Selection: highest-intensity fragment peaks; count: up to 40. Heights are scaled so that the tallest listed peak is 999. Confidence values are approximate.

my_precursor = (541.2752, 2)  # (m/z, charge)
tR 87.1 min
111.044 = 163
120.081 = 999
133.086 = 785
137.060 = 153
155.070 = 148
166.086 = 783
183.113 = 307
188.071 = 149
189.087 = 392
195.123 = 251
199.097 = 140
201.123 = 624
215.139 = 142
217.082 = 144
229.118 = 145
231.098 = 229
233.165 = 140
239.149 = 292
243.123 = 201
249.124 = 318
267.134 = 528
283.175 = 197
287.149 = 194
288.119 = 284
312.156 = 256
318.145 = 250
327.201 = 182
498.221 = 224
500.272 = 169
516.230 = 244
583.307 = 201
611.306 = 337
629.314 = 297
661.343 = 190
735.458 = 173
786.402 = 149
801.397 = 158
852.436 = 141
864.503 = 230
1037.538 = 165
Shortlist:
* EVTEGIVSTF (prob. 0.99)
Elemental formula: C48H76N10O18
Calculated monoisotopic mass: 1080.5339 Da
Precursor mass error: +1.8 ppm
Explained intensity: 51%
Bonds covered: 5 of 9
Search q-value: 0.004
Species: Homo sapiens
Order not shown by the fragments: E1-V2, T3-G5, V7-S8
Peak assignments:
120.081: imm(F)
166.086: y1
189.087: ST internal
201.123: a2
229.118: b2
231.098: TE internal
249.124: y2-H2O
267.134: y2
288.119: TEG internal
312.156: b3-H2O
498.221: b5-H2O
516.230: b5
611.306: b6-H2O
629.314: b6

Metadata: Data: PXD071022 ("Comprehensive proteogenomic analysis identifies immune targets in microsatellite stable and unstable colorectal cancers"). The sample analysed here came from Homo sapiens. Experimental condition: material: primary tumor tissue (large intestine); clinical group: colorectal adenocarcinoma; extract: HLA class I peptides (W6/32 immunoprecipitation). The samples were not digested with a protease. Measurements were performed with Orbitrap Ascend as the instrument.